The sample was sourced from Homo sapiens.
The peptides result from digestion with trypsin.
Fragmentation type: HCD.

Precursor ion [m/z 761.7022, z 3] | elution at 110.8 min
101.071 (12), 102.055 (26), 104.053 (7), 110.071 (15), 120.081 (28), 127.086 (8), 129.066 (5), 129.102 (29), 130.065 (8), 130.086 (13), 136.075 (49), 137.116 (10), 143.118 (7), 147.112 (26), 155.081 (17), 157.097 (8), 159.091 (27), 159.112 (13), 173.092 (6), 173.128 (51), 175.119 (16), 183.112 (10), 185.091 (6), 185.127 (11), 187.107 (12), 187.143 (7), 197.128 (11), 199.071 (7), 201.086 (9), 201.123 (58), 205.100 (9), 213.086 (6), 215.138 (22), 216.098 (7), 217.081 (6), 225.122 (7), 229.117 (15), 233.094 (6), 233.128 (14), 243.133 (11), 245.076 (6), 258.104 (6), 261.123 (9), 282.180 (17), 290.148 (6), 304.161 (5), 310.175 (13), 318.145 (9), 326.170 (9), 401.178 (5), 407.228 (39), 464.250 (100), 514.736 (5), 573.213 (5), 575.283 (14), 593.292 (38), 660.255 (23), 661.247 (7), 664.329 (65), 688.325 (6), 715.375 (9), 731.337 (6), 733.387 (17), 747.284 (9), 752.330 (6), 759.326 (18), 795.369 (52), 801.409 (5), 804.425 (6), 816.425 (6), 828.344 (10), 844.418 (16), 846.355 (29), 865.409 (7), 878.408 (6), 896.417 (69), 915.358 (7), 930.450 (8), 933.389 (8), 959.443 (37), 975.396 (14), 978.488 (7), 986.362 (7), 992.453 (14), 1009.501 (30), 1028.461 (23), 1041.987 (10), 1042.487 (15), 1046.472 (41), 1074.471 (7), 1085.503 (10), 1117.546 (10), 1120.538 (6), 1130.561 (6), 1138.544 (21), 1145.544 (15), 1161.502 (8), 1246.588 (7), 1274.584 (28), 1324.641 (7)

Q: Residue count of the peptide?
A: Residue count: 21.

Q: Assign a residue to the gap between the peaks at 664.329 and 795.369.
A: Between the peaks lies a gap of 131.040, matching methionine (M), for which the residue mass is 131.040.

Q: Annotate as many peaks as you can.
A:
  147.112 y1
  310.175 y2
  407.228 y3
  464.250 y4
  593.292 y5
  664.329 y6
  795.369 y7
  896.417 y8
  1009.501 y9
  1138.544 y10
  1324.641 y12
  992.453 y18²⁺
  1041.987 y19²⁺
  1085.503 y20²⁺
  201.123 b2
  715.375 b7
  844.418 b8
  959.443 b9
  1046.472 b10
  1145.544 b11
  1274.584 b12
  129.102 y1-H2O
  130.086 y1-NH3
  575.283 y5-H2O
  878.408 y8-H2O
  1120.538 y10-H2O
  183.112 b2-H2O
  282.180 b3-H2O
  1028.461 b10-H2O
  514.736 b10-H2O²⁺
  173.128 a2
  816.425 a8
  1117.546 a11
  1246.588 a12
  127.086 GP-CO internal
  155.081 GP internal
  159.112 SV-CO internal
  173.092 AE-CO internal
  187.107 SV internal
  187.143 LT-CO internal
  197.128 LT-H2O internal
  201.086 AE internal
  205.100 TM-CO internal
  215.138 LT internal
  217.081 DE-CO internal
  225.122 EL-H2O internal
  229.117 VE internal
  233.094 TM internal
  233.128 PY-CO internal
  243.133 EL internal
  245.076 DE internal
  261.123 PY internal
  318.145 GPY internal
  401.178 RDE internal
  102.055 Imm-E
  104.053 Imm-M
  136.075 Imm-Y
  1042.487 y19²⁺+i

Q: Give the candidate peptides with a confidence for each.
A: LSVSGRDEN[Deamidated]SVELTMAEGPYK
Confidence in the match: confident
Close rivals: none